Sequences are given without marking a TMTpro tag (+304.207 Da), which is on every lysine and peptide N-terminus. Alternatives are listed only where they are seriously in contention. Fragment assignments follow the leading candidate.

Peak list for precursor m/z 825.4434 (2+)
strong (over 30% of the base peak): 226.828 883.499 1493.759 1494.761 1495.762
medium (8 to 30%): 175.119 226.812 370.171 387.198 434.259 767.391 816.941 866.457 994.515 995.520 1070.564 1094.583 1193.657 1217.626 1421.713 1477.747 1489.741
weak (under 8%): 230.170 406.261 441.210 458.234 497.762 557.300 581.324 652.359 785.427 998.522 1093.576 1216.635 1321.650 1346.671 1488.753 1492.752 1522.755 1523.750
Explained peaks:
y(1) 175.119
y(3) 387.198
y(4) 458.234
y(5) 557.300
y(8) 883.499
y(9) 998.522
y(11) 1216.635
b(1) 434.259
b(2) 581.324
b(3) 652.359
b(4) 767.391
b(5) 866.457
b(6) 994.515
b(7) 1093.576
y(3)-NH3 370.171
y(4)-NH3 441.210
a(1) 406.261
precursor-NH3^2 816.941
b(6) 13C 995.520
Peptide matches: {"EFADVQVVAPDR": "very strong, 99%"}
Modified residues: only the fixed ones
Molecular formula: C67[13C]7H117N17[15N]2O23
Calculated monoisotopic mass: 1648.8745 Da
Mass error: -1.4 ppm
Intensity explained: 32%
Bonds covered: 10 of 11
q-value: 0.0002
Measured neutral mass: 1648.872 Da

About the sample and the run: The peptides result from digestion with trypsin. Analysis was carried out on Orbitrap Fusion Lumos.